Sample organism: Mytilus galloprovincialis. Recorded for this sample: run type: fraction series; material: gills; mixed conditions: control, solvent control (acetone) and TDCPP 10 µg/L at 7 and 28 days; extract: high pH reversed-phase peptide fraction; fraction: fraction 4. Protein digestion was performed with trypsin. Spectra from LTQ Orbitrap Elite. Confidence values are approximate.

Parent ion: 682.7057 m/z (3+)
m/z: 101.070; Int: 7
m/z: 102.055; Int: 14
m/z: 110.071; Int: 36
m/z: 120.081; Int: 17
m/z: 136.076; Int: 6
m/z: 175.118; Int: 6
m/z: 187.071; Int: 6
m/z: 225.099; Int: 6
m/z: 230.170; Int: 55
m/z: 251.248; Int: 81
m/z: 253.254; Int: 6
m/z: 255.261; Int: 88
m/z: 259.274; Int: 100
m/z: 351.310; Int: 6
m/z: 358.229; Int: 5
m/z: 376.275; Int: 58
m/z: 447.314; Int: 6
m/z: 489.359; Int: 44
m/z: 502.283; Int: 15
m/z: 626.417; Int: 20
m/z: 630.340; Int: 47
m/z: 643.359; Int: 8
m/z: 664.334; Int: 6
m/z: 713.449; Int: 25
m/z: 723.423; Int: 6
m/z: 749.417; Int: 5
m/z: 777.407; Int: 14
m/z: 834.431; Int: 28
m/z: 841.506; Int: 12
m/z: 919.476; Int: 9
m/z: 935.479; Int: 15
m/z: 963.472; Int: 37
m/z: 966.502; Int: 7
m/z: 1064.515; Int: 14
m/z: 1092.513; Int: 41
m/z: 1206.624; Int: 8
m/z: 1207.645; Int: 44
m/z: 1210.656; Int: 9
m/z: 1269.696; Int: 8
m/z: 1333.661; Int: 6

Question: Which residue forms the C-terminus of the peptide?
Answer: Lysine, K.

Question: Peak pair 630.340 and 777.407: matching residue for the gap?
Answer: A gap of 147.067 fits phenylalanine (F), residue mass 147.068.

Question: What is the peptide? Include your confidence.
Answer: (+229.16)-QGSQFGEEIQSHIK(+229.16)
Estimated probability: 99%
Close rivals: none found

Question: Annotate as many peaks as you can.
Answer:
101.070 → Q immonium
102.055 → E immonium
110.071 → H immonium
120.081 → F immonium
187.071 → GE internal
225.099 → SH internal
230.170 → tag ion
358.229 → b1
376.275 → y1
489.359 → y2
502.283 → b3
626.417 → y3
630.340 → b4
713.449 → y4
749.417 → a5
777.407 → b5
834.431 → b6
841.506 → y5
935.479 → a7
963.472 → b7
1064.515 → a8
1092.513 → b8
1269.696 → y9
1333.661 → b10

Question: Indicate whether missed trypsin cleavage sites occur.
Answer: None.

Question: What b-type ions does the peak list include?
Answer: b1, b3, b4, b5, b6, b7, b8 and b10.